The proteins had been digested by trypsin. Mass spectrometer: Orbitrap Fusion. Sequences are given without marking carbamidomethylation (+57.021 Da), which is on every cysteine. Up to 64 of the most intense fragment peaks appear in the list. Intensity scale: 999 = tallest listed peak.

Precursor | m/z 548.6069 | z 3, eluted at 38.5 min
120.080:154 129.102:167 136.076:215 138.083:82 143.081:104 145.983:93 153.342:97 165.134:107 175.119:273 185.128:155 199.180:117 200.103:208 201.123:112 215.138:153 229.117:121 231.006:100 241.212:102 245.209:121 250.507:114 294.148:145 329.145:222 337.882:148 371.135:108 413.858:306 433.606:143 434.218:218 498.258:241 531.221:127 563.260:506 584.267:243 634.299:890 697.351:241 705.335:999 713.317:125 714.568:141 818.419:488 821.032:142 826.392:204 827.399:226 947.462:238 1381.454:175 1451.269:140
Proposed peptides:
#1 AQEPSALEIAAEQMR, probability 99%
PTMs: none | Molecular formula: C68H114N20O25S | Calculated monoisotopic mass: 1642.7985 Da | Intensity explained: 58% | Backbone bonds with an ion: 10 of 14 | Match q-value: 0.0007 | Neutral mass: 1642.799 Da | Residues whose order the peaks leave open: A1-Q2, P4-A6, Q13-M14
Ion assignments:
- 143.081: internal-AA
- 175.119: y(1)
- 185.128: internal-AL
- 200.103: b(2)
- 329.145: b(3)
- 434.218: y(3)
- 498.258: internal-PSALE
- 563.260: y(4)
- 584.267: b(6)
- 634.299: y(5)
- 697.351: b(7)
- 705.335: y(6)
- 818.419: y(7)
- 826.392: b(8)
- 947.462: y(8)